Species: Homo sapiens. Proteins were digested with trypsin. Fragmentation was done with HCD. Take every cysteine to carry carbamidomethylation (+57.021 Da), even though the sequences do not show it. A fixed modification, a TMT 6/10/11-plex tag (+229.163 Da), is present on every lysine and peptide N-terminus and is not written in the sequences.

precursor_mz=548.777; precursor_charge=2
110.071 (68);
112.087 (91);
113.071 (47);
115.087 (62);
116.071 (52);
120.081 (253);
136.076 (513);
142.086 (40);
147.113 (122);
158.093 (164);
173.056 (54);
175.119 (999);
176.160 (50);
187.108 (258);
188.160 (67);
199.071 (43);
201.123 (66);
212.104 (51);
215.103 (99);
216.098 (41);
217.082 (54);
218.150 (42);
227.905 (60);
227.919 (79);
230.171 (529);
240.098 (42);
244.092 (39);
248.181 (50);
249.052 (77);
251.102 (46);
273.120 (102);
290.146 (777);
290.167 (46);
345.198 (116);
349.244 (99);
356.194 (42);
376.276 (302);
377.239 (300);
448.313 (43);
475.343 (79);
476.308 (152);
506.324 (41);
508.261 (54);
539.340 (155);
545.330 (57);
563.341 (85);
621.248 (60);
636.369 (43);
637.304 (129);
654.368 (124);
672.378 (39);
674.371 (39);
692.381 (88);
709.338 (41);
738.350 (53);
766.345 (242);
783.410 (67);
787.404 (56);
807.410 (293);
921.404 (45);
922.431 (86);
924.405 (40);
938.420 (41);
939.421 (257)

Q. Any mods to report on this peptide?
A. None.

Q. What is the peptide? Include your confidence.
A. FVSEDDR (prob. 99%)

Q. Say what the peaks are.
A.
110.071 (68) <unassigned>;
112.087 (91) <imm(R-NH3)>;
113.071 (47) <unassigned>;
115.087 (62) <unassigned>;
116.071 (52) <unassigned>;
120.081 (253) <imm(F)>;
136.076 (513) <unassigned>;
142.086 (40) <unassigned>;
147.113 (122) <unassigned>;
158.093 (164) <y1-NH3>;
173.056 (54) <unassigned>;
175.119 (999) <y1>;
176.160 (50) <unassigned>;
187.108 (258) <internal-VS>;
188.160 (67) <unassigned>;
199.071 (43) <internal-SE-H2O>;
201.123 (66) <unassigned>;
212.104 (51) <unassigned>;
215.103 (99) <unassigned>;
216.098 (41) <unassigned>;
217.082 (54) <internal-SE>;
218.150 (42) <unassigned>;
227.905 (60) <unassigned>;
227.919 (79) <unassigned>;
230.171 (529) <whole tag>;
240.098 (42) <unassigned>;
244.092 (39) <unassigned>;
248.181 (50) <unassigned>;
249.052 (77) <unassigned>;
251.102 (46) <unassigned>;
273.120 (102) <y2-NH3>;
290.146 (777) <y2>;
290.167 (46) <unassigned>;
345.198 (116) <unassigned>;
349.244 (99) <a1>;
356.194 (42) <unassigned>;
376.276 (302) <unassigned>;
377.239 (300) <b1>;
448.313 (43) <a2>;
475.343 (79) <unassigned>;
476.308 (152) <b2>;
506.324 (41) <unassigned>;
508.261 (54) <unassigned>;
539.340 (155) <unassigned>;
545.330 (57) <b3-H2O>;
563.341 (85) <b3>;
621.248 (60) <y5>;
636.369 (43) <unassigned>;
637.304 (129) <unassigned>;
654.368 (124) <unassigned>;
672.378 (39) <unassigned>;
674.371 (39) <b4-H2O>;
692.381 (88) <b4>;
709.338 (41) <unassigned>;
738.350 (53) <unassigned>;
766.345 (242) <unassigned>;
783.410 (67) <unassigned>;
787.404 (56) <unassigned>;
807.410 (293) <b5>;
921.404 (45) <unassigned>;
922.431 (86) <b6>;
924.405 (40) <unassigned>;
938.420 (41) <unassigned>;
939.421 (257) <unassigned>

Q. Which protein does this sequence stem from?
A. Heat shock 70 kDa protein 4 (HSPA4, P34932), residues 639 to 645.